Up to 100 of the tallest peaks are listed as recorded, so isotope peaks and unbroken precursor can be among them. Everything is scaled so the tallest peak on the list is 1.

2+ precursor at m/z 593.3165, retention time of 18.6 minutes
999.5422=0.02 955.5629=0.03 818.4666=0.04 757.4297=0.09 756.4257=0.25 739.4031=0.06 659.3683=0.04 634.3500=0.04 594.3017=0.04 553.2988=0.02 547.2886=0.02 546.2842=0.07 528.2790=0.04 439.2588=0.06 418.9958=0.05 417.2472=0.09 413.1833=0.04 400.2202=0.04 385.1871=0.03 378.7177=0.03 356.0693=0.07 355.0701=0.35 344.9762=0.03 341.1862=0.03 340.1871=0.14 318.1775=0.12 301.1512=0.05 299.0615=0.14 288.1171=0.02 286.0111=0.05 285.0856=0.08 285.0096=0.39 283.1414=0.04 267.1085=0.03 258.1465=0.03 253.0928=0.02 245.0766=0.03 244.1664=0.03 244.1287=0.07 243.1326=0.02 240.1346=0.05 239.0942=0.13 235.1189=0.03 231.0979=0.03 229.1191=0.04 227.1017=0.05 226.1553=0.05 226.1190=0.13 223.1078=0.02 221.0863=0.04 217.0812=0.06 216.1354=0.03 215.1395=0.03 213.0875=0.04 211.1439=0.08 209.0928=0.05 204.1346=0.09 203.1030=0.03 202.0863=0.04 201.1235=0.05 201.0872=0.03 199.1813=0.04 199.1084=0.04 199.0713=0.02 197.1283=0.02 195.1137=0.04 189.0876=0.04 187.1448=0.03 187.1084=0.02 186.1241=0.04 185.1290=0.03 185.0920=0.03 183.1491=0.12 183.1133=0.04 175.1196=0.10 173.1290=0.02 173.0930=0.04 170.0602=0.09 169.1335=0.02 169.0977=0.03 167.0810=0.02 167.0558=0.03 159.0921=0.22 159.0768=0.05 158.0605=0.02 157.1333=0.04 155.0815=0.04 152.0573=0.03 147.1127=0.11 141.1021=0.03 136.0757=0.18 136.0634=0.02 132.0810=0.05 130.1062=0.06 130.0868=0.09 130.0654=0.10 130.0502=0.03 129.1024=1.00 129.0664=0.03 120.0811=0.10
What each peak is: 129.1024 is y1-H2O+, 130.0868 is y1-NH3+, 147.1127 is y1+, 159.0921 is imm W, 186.1241 is y2-H2O+, 187.1084 is y2-NH3+, 204.1346 is y2+, 301.1512 is y3-NH3+, 318.1775 is y3+, 340.1871 is internal PIE, 378.7177 is y7++, 400.2202 is y4-NH3+, 413.1833 is b3-NH3+, 417.2472 is y4+, 439.2588 is internal PIEV, 528.2790 is y5-H2O+, 546.2842 is y5+, 547.2886 is y5+ isotope, 553.2988 is internal PIEVN, 659.3683 is y6+, 739.4031 is y7-NH3+, 756.4257 is y7+, 757.4297 is y7+ isotope, 999.5422 is y9+
What it could be: {"WDKPIEVNGK": 0.99}
Modifications: none
Elemental formula: C54H84N14O16
Monoisotopic mass: 1184.6190 Da
Precursor mass error: -0.4 ppm
Matched intensity: 39%
Cleavages seen: 8 of 9
Neutral mass: 1184.618 Da
Cleavage: one end was not made by the enzyme

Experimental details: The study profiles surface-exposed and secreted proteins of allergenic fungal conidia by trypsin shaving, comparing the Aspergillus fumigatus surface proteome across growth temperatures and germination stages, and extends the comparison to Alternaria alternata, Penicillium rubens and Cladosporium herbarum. The peptides come from proteins digested with trypsin. The instrument was Q Exactive.